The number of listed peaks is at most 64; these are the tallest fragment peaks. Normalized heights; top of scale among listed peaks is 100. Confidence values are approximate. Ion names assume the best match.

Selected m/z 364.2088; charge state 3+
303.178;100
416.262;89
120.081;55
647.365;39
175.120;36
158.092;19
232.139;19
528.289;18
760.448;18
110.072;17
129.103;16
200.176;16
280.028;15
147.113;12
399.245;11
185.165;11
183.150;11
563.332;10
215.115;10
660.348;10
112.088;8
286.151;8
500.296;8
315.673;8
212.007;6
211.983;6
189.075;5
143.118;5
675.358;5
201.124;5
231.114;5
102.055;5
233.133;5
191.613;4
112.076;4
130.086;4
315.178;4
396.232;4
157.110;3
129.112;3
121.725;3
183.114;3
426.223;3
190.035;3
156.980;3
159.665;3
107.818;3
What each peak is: {"y3": 303.178, "y4": 416.262, "imm. F": 120.081, "a5": 647.365, "y1": 175.120, "y1-17": 158.092, "y2": 232.139, "b4": 528.289, "b3": 399.245, "y5": 563.332, "y2-17": 215.115, "imm. R-17": 112.088, "y3-17": 286.151, "a4": 500.296, "b5": 675.358, "imm. E": 102.055, "b3-17^2": 191.613, "y1-18": 157.110, "a1": 129.112}
Match: RKNEFLAGR 99%
Formula: C47H79N17O13
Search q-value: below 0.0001
Source protein: Holo-[acyl-carrier-protein] synthase (acpS, P96618)
Location: 45-53
Order not fixed by the main ion series: R1-N3

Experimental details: Sample from Bacillus subtilis subsp. subtilis str. 168. Sample details: strain: 168. Digest: trypsin. Tandem mass spectra were obtained on Q Exactive.